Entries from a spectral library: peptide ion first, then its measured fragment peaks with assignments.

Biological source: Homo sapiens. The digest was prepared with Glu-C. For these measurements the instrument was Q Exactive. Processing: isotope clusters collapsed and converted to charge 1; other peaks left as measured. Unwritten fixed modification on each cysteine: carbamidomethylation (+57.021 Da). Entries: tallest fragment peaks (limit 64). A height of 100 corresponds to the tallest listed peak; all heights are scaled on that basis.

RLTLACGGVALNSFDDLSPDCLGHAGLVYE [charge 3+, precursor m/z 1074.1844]
235.144 9
295.129 37
303.095 10
311.123 58 y2
313.079 10
330.105 11
417.138 14
445.133 58
535.300 9
540.206 11
555.361 14 b5
558.217 30
573.252 9
639.276 11
649.282 9
657.284 24
667.293 50
673.245 19
680.281 11 PDCLGH internal
715.390 13 b6
720.321 14
751.318 10
788.395 9 y7
796.335 33
829.436 20 b8
867.373 45
900.508 18 a9
921.425 31
928.504 70 b9
980.457 37
999.540 81 b10
1008.455 16
1020.494 39
1081.507 13
1087.487 11
1107.527 19
1112.625 58 b11
1118.532 17 y10
1183.558 10
1195.546 16
1226.669 28 b12
1233.554 13 y11
1264.564 11
1266.584 23
1295.684 17 b13-H2O
1313.696 18 b13
1330.608 100 y12
1379.596 28
1381.611 38
1417.640 53 y13
1460.761 10 b14
1492.678 14
1494.694 26
1575.788 12 b15
1689.817 12
1690.820 34 b16
1803.901 13 b17
1856.858 9
1890.943 27 b18
1937.820 39
2698.265 28 b26
2783.358 16 a27
2811.347 46 b27
2910.416 35 b28
Reliability: firm, 99%

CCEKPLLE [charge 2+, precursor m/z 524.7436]
84.045 10 immonium E-H2O
84.081 14 immonium K-NH3
85.011 41
85.102 11
86.097 100 immonium L/I
92.017 57
102.055 16 immonium E
103.021 14
108.011 4
115.087 10
116.070 6
129.054 6
129.102 16
130.050 12 y1-H2O
133.043 24 a1
134.993 5
139.050 9
147.065 8
148.060 64 y1
155.033 4
160.042 10
176.019 33
178.053 81
178.064 27
180.049 6
183.149 5
185.164 6
187.042 16
194.030 9
205.035 5
210.025 52
211.144 15
212.020 5
212.041 39
213.775 25
214.036 5
228.035 11
260.040 42
261.144 31 y2
314.170 20
321.068 15 b2
324.227 7 PLL internal
359.101 5
367.195 4
394.673 9 b6 2+
428.214 11
428.708 7
450.111 10 b3
467.136 4
471.280 19 y4
578.203 5 b4
581.364 5 y5-H2O
599.375 5 y5
728.417 8 y6
760.346 31 a6
771.316 10 b6-NH3
788.341 20 b6
871.122 4
873.430 46 a7
888.445 4 y7
901.422 13 b7
1030.465 6
1048.548 5
1214.644 14
Reliability: firm, 99%